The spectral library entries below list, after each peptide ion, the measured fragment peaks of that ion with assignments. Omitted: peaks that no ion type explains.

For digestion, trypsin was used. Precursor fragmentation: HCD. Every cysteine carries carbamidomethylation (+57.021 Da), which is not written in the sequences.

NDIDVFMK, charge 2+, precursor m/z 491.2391
147.113; 44 [y1]
187.108; 10 [int. DV-CO]
201.123; 21 [int. DI-CO]
202.082; 35 [a2]
212.066; 4 [b2-H2O]
213.050; 11 [b2-NH3]
215.102; 19 [int. DV]
219.149; 3 [int. VF-CO]
229.118; 12 [int. DI]
230.077; 48 [b2]
247.144; 5 [int. VF]
260.142; 10 [y2-H2O]
278.153; 61 [y2]
326.133; 4 [b3-NH3]
328.187; 15 [int. IDV]
343.162; 12 [b3]
344.147; 10 [int. DID]
362.171; 35 [int. DVF]
425.221; 67 [y3]
443.216; 9 [int. DIDV]
524.289; 44 [y4]
639.317; 100 [y5]
752.402; 40 [y6]
867.427; 15 [y7]
Match probability: 99%

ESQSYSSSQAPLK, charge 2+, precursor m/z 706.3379
147.112; 14 [y1]
198.086; 11 [int. SQ-H2O]
199.072; 10 [b2-H2O]
216.098; 13 [int. SQ]
260.195; 10 [y2]
327.131; 16 [b3-H2O]
357.249; 94 [y3]
414.163; 15 [b4-H2O]
428.286; 33 [y4]
730.411; 38 [y7]
817.441; 100 [y8]
980.503; 47 [y9]
1067.528; 56 [y10]
Match probability: 99%

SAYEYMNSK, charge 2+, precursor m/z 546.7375
147.113; 9 [y1]
159.076; 25 [b2]
202.083; 8 [int. NS]
207.112; 10 [int. AY-CO]
216.133; 3 [y2-H2O]
234.145; 25 [y2]
235.109; 3 [int. AY]
265.118; 47 [int. YE-CO]
267.117; 8 [int. YM-CO]
293.113; 56 [int. YE]
295.111; 4 [int. YM]
322.140; 13 [b3]
330.178; 3 [y3-H2O]
331.160; 19 [y3-NH3]
333.124; 3 [int. MNS]
348.187; 48 [y3]
409.154; 8 [int. YMN]
456.175; 15 [int. YEY]
462.204; 8 [y4-NH3]
479.227; 32 [y4]
642.291; 100 [y5]
753.325; 19 [y6-H2O]
771.335; 73 [y6]
916.394; 3 [y7-H2O]
917.363; 3 [y7-NH3]
934.398; 43 [y7]
Match probability: 99%

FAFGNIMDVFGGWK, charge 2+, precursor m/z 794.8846
147.112; 10 [y1]
159.091; 13 [Imm-W]
172.071; 3 [int. GN]
191.117; 52 [a2]
200.139; 10 [int. NI-CO]
205.097; 12 [int. FG]
219.112; 47 [b2]
228.134; 2 [int. NI]
247.075; 2 [int. MD]
285.156; 3 [int. GNI]
301.127; 3 [int. GGW]
319.140; 33 [int. FGN]
333.192; 13 [y2]
360.159; 2 [int. IMD]
390.214; 14 [y3]
423.203; 3 [b4]
432.226; 3 [int. FGNI]
447.236; 37 [y4]
474.204; 3 [int. NIMD]
520.220; 17 [b5-NH3]
537.245; 2 [b5]
594.302; 51 [y5]
622.331; 3 [a6]
650.325; 3 [b6]
693.373; 36 [y6]
808.396; 46 [y7]
921.435; 2 [y8-H2O]
939.436; 100 [y8]
1052.520; 31 [y9]
1149.547; 3 [y10-NH3]
1166.563; 13 [y10]
1223.584; 40 [y11]
1370.650; 20 [y12]
1441.687; 3 [y13]
Match probability: 99%